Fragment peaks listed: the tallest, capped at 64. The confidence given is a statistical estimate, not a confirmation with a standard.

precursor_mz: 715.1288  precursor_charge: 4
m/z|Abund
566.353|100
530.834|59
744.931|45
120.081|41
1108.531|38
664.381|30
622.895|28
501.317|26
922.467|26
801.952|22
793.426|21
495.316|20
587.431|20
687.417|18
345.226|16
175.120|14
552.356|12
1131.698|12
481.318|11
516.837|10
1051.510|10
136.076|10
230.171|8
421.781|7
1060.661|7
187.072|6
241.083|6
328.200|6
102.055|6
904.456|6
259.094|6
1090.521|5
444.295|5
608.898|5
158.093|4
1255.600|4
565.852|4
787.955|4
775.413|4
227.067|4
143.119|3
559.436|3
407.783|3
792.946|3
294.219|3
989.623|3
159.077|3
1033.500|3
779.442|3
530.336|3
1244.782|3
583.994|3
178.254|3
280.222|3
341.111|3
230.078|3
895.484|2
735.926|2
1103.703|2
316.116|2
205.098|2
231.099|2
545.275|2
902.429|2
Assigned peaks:
ion	m/z
y1+ +R	175.120
y3+ +GL	345.226
y4+ +V	444.295
y5+ +G	501.317
y6+ +Y	664.381
y7+ +E	793.426
y8+ +E	922.467
y9+ +E	1051.510
y10+ +G	1108.531
y11+ +F	1255.600
b1+ +(tmt)-K(tmt)	587.431
b1++	294.219
b4++ +PGT	421.781
b5+ +F	989.623
b5++	495.316
b6+ +A	1060.661
b6++	530.834
b7+ +A	1131.698
b7++	566.353
b8+ +I	1244.782
b8++	622.895
b9++ +E	687.417
b10++ +D	744.931
b11++ +N	801.952
y1-NH3+	158.093
y3-NH3+	328.200
y7-H2O+	775.413
y8-H2O+	904.456
y9-H2O+	1033.500
y10-H2O+	1090.521
b10-H2O++	735.926
b11-H2O++	792.946
b13-NH3++	895.484
a1+	559.436
a7+	1103.703
int GT	159.077
int GE	187.072
int FG	205.098
int DN	230.078
int EE-CO	231.099
int EE-H2O	241.083
int EE	259.094
int GEE	316.116
int PGTFAA	545.275
Imm-E	102.055
Imm-F	120.081
Imm-Y	136.076
tag ion	230.171
Match: (tmt)-K(tmt)PGTFAAIEDNFGEEEYGVGLR
Probability: 99%
PTMs: a TMT 6/10/11-plex tag on the N-terminus and a TMT 6/10/11-plex tag on K1
Molecular formula: C123[13C]8H199N29[15N]2O40
Precursor mass error: +5.6 ppm
Matched intensity: 90%
Taxon: Desulfitobacterium hafniense
Observed mass: 2856.486 Da
Stretches of unproven order: P2-T4, G20-L21

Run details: The material is from Desulfitobacterium hafniense DCB-2. Conditions of this sample: strain: DCB-2; material: cells; extract: OFF-Gel peptide fraction; fraction: 02. Protease for the digest: trypsin. Note that the data were acquired on Orbitrap Fusion Lumos with HCD fragmentation.